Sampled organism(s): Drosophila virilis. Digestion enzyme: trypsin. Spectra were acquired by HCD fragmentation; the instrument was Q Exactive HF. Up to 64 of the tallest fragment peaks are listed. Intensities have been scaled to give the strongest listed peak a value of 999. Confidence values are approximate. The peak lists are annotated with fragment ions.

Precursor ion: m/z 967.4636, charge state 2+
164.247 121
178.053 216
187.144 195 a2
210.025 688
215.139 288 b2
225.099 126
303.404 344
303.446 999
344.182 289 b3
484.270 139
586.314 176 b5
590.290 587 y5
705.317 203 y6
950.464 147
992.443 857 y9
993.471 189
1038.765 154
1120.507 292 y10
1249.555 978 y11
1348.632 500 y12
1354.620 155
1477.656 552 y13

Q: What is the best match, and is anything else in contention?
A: {"TLEIEVEQGMVDGQETR": "near certain, 99%"}

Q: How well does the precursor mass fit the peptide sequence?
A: The error is +1.4 ppm, given a calculated m/z of 967.4622.

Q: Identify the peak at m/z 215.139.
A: m/z: 215.139 | Ion: b2 | Description: the first 2 residues (TL), charge 1+